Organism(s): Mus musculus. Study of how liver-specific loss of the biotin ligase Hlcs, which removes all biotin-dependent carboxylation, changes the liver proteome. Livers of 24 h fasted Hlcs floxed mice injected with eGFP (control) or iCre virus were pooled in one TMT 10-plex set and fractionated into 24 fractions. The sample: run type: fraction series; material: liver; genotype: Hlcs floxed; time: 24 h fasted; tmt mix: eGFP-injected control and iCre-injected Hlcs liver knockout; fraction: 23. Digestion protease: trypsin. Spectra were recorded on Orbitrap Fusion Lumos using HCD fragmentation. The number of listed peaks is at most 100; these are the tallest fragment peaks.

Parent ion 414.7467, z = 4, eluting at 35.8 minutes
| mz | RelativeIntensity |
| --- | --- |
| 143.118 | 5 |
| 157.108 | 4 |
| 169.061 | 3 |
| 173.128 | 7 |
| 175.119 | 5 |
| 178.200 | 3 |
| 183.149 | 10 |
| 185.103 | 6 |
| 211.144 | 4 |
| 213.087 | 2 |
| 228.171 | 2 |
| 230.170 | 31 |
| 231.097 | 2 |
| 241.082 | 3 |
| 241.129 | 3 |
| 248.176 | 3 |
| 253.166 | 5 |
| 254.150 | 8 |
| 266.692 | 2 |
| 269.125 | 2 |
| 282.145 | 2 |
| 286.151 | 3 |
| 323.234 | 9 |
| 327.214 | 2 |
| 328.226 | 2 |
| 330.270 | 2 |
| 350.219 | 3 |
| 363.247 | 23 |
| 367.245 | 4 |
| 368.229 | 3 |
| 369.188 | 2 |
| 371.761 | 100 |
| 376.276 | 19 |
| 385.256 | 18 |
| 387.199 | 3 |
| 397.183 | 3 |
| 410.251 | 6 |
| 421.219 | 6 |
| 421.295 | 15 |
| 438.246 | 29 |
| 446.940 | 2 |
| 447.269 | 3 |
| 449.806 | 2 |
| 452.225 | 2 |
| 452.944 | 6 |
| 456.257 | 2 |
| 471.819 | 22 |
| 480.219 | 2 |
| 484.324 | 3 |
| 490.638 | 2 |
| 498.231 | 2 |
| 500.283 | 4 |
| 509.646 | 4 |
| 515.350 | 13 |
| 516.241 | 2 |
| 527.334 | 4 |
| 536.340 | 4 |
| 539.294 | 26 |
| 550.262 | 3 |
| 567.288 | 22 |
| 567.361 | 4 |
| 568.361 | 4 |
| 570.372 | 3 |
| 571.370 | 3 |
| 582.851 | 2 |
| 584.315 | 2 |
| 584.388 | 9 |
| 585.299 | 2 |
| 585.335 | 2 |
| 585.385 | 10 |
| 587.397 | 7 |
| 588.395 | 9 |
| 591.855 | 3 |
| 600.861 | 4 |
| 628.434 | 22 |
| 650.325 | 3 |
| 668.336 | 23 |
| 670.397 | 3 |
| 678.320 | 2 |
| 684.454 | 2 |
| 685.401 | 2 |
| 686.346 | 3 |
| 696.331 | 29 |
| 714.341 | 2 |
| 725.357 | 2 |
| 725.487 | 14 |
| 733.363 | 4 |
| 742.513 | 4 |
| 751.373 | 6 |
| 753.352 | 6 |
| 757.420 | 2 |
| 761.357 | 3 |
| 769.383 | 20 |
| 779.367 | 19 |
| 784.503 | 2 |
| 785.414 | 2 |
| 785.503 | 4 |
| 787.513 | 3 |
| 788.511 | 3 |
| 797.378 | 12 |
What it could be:
* EGIREETVPLRK[TMT6plex] | 99%
Modifications: a TMT 6/10/11-plex tag on K12
Molecular formula: C69[13C]4H127N20[15N]O22
Error: +0.5 ppm
Intensity explained: 59%
Cleavages seen: 11 of 11
Source protein: Proteasome subunit beta type-1 (Psmb1, O09061)
Observed mass: 1654.958 Da
Assignments: 376.276: y1; 266.692: y2²⁺; 323.234: y3²⁺; 742.513: y4; 371.761: y4²⁺; 248.176: y4³⁺; 421.295: y5²⁺; 471.819: y6²⁺; 536.340: y7²⁺; 600.861: y8²⁺; 452.944: y9³⁺; 490.638: y10³⁺; 368.229: y10⁴⁺; 509.646: y11³⁺; 456.257: b4; 585.299: b5; 714.341: b6; 515.350: y2-NH3; 628.434: y3-NH3; 725.487: y4-NH3; 363.247: y4-NH3²⁺; 527.334: y7-H2O²⁺; 591.855: y8-H2O²⁺; 670.397: y9-NH3²⁺; 169.061: b2-H2O; 282.145: b3-H2O; 438.246: b4-H2O; 567.288: b5-H2O; 696.331: b6-H2O; 797.378: b7-H2O; 686.346: a6; 183.149: int PL-CO; 211.144: int PL; 213.087: int ET-H2O; 231.097: int ET; 286.151: int RE; 327.214: int GIR; 367.245: int PLR; 516.241: int REET; 230.170: intact tag